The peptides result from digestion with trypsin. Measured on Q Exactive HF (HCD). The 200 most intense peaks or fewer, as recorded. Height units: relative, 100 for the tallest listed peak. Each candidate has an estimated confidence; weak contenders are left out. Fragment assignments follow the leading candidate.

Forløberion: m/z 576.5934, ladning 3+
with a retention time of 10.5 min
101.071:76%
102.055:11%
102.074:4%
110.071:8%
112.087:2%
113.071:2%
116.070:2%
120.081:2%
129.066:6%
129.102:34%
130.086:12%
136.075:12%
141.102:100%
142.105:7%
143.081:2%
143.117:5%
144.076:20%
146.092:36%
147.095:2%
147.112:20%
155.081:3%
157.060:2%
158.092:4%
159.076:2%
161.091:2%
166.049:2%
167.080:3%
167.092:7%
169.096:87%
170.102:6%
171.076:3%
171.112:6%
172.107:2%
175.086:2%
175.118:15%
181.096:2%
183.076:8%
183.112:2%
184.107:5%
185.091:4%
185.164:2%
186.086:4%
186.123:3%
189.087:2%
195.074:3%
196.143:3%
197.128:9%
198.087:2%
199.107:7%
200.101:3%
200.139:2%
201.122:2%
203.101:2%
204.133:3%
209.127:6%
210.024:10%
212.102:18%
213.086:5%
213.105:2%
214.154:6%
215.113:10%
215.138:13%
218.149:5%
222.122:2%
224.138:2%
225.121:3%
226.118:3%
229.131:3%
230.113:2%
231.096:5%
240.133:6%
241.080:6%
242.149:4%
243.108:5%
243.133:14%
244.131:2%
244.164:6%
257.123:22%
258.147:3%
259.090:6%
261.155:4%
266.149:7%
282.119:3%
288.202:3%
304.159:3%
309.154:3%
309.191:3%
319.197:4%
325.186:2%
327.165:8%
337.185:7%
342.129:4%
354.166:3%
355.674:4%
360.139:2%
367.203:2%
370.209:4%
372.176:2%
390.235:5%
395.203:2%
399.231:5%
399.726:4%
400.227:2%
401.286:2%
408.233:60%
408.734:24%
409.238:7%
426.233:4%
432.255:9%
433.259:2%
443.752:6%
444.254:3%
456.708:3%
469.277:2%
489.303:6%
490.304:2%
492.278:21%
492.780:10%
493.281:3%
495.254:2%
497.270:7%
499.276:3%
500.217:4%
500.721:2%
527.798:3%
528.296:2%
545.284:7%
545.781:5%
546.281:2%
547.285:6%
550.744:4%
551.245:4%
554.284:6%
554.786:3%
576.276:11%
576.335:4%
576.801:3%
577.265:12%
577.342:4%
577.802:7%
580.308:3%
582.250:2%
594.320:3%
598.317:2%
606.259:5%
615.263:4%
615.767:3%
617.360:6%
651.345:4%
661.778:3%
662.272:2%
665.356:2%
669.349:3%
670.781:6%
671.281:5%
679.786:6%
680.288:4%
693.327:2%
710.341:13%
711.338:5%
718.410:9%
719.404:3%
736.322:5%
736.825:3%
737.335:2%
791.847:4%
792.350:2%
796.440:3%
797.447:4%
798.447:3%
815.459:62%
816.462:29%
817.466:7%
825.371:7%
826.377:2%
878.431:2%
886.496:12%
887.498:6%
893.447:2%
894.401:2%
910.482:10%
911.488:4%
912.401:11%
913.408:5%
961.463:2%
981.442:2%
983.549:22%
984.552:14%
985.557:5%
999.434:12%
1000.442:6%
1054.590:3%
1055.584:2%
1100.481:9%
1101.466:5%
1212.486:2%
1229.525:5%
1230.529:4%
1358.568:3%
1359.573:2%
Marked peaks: 147.112: y1, 432.255: y3, 547.285: y4, 710.341: y5, 355.674: y5^2, 825.371: y6, 912.401: y7, 456.708: y7^2, 999.434: y8, 500.217: y8^2, 1100.481: y9, 550.744: y9^2, 1229.525: y10, 615.263: y10^2, 1358.568: y11, 679.786: y11^2, 736.322: y12^2, 129.066: b1, 257.123: b2, 370.209: b3, 129.102: y1-H2O, 130.086: y1-NH3, 258.147: y2-H2O, 894.401: y7-H2O, 1212.486: y10-NH3, 606.259: y10-H2O^2, 670.781: y11-H2O^2, 791.847: y13-NH3^2, 101.071: a1, 229.131: a2, 342.129: internal-EET-H2O, 354.166: internal-IEE-H2O, 360.139: internal-EET, 372.176: internal-IEE, 102.055: immonium E, 112.087: immonium R-NH3, 136.075: immonium Y, 102.074: a1 13C, 433.259: y3 13C, 500.721: y8^2 13C, 551.245: y9^2 13C, 615.767: y10^2 13C, 671.281: y11-H2O^2 13C, 680.288: y11^2 13C, 711.338: y5 13C, 736.825: y12^2 13C, 792.350: y13-NH3^2 13C, 826.377: y6 13C, 913.408: y7 13C, 1000.442: y8 13C, 1230.529: y10 13C, 1359.573: y11 13C
Likeliest peptide: (cam)-AQIEETSSDYDREK
Chance of being right: 0.85
Next best: another sequence or form - 0.15
Monoisotopic mass: 1726.7646 Da; Intensity explained: 27%; Bond coverage: 12 of 13; Neutral mass: 1726.758 Da